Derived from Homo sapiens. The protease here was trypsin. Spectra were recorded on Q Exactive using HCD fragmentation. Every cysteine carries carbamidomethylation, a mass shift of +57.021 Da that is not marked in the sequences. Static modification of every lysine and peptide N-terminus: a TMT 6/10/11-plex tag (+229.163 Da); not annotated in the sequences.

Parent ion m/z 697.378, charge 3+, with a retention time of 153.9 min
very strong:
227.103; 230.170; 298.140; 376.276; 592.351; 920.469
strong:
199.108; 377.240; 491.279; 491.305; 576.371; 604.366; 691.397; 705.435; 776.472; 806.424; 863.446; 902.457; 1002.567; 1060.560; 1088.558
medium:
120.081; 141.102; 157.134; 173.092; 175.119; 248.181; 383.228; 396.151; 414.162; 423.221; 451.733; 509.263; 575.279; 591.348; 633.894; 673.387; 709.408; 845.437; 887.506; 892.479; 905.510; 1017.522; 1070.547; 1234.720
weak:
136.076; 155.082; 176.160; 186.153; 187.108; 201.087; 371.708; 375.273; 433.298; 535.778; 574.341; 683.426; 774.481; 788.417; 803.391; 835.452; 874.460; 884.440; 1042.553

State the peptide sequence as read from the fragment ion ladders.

For precursor m/z 697.378 and charge 3+: neutral mass 2089.112 Da.

y ions, from the C-terminus, starting at water plus a proton (19.018):
y1 376.276: +357.258 = K(+229.16)
y2 491.305: +115.029 = D
y3 592.351: +101.046 = T
y4 705.435: +113.084 = L/I
y5 776.472: +71.037 = A
y6 905.510: +129.038 = E
y7 1002.567: +97.057 = P
Spacing between the final y ion and MH+: 1087.55 = a stretch of undetermined residues

The b ladder begins at 1.007 (a proton) and is read from the N-terminus:
b1 377.240: +376.233 = F with the terminal +229.16
b2 491.279: +114.039 = N
b3 604.366: +113.087 = L/I
b4 691.397: +87.031 = S
b5 806.424: +115.027 = perhaps D
b6 863.446: +57.022 = G
b7 920.469: +57.023 = G
b8 1017.522: +97.053 = P
b9 1088.558: +71.036 = A

From these steps alone: FNLS<gap 115.027>GGPAPEALTDK. Each L may be isoleucine.

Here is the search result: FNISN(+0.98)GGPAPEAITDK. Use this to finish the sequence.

Gap 115.027 -> N(+0.98) (115.027)
Calculated mass 2089.110 Da; observed 2089.112 Da.

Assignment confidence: confident, 99%
Peaks accounted for: 120.08 immonium F; 155.08 int(GP); 173.09 int(EA-CO); 199.11 int(PE-CO); 201.09 int(EA); 227.10 int(PE); 230.17 cleaved tag; 298.14 int(APE); 376.28 y1; 377.24 b1; 491.28 b2; 491.31 y2; 574.34 y3-H2O; 576.37 a3; 592.35 y3; 604.37 b3; 673.39 b4-H2O; 691.40 b4; 705.44 y4; 776.47 y5; 788.42 b5-H2O; 806.42 b5; 835.45 a6; 845.44 b6-H2O; 863.45 b6; 887.51 y6-H2O; 892.48 a7; 902.46 b7-H2O; 905.51 y6; 920.47 b7; 1002.57 y7; 1017.52 b8; 1060.56 a9; 1070.55 b9-H2O; 1088.56 b9